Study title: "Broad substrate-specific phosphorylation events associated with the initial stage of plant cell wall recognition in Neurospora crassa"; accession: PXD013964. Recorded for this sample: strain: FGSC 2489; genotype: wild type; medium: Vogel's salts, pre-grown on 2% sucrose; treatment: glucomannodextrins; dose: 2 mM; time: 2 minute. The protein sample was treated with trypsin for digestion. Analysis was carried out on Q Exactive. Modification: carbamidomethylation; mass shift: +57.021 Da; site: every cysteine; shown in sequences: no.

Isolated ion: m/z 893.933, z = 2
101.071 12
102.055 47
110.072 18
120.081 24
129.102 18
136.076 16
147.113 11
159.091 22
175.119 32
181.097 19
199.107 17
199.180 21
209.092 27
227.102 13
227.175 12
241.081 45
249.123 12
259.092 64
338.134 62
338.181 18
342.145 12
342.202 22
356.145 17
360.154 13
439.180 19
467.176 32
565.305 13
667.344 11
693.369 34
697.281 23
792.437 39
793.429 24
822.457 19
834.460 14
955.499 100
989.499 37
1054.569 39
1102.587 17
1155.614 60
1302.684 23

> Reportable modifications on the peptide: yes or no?
No, there is none to report.

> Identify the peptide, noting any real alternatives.
EPEEFTVYVQQVYR
Certainty: almost certain

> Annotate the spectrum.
{"175.119": "y(1)", "338.181": "y(2)", "565.305": "y(4)", "693.369": "y(5)", "792.437": "y(6)", "955.499": "y(7)", "1054.569": "y(8)", "1155.614": "y(9)", "1302.684": "y(10)", "227.102": "b(2)", "356.145": "b(3)", "209.092": "b(2)-H2O", "338.134": "b(3)-H2O", "467.176": "b(4)-H2O", "102.055": "a(1)", "199.107": "a(2)", "241.081": "int EE-H2O", "249.123": "int FT", "259.092": "int EE", "101.071": "imm. Q", "120.081": "imm. F", "136.076": "imm. Y"}